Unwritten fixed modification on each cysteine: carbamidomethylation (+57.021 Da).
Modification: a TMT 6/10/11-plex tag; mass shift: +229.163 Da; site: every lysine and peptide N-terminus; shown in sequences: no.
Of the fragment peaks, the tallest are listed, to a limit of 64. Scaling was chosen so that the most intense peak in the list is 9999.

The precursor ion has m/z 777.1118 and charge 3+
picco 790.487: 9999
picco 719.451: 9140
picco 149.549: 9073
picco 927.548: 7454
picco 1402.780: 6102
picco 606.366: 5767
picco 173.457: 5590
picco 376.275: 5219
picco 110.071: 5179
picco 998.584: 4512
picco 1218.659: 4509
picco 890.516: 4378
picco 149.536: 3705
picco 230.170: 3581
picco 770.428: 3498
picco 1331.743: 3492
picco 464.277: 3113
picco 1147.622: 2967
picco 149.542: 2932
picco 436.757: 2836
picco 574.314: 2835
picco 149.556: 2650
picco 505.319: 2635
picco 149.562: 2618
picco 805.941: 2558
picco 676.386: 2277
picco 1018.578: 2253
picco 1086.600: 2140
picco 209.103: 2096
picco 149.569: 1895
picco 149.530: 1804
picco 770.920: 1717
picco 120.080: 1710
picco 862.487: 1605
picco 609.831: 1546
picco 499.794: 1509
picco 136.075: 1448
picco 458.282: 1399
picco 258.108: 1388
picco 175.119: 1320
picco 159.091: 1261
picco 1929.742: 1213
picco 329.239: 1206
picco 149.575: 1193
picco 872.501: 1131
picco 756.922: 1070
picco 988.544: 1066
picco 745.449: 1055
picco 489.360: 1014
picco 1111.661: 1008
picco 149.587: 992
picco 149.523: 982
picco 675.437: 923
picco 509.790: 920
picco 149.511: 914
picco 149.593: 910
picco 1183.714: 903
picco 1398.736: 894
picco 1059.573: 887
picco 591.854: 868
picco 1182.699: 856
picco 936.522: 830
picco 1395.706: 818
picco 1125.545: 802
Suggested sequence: VEFATLQEALAHALTEK [confident, 99%]
Elemental formula: C100[13C]8H175N23[15N]2O31
Theoretical neutral mass: 2328.3095 Da
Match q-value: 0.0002
Species: Homo sapiens
Order not shown by the fragments: F3-A4, T5-L6
Peak annotations: 790.487 [y5+]; 719.451 [y4+]; 927.548 [y6+]; 1402.780 [b11+]; 606.366 [y3+]; 376.275 [y1+]; 110.071 [Imm-H]; 998.584 [y7+]; 1218.659 [b9+]; 890.516 [b6+]; 230.170 [intact tag]; 770.428 [b12++]; 1331.743 [b10+]; 464.277 [y6++]; 1147.622 [b8+]; 505.319 [y2+]; 805.941 [b13++]; 676.386 [b4+]; 1018.578 [b7+]; 209.103 [AH internal]; 120.080 [Imm-F]; 862.487 [b14++]; 499.794 [y7++]; 458.282 [b2+]; 258.108 [QE internal]; 329.239 [b1+]; 872.501 [b6-H2O+]; 1111.661 [y8+]; 591.854 [y9++]; 1182.699 [y9+]; 936.522 [y15++]

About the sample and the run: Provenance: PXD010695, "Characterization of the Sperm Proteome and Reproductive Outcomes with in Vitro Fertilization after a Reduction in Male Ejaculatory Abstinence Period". Source organism: Homo sapiens. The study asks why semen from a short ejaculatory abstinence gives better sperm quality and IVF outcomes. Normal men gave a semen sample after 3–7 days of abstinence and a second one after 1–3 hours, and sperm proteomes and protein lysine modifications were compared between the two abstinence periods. Proteolysis was carried out with trypsin. Peptides were fragmented with HCD and the spectra were recorded on Orbitrap Fusion.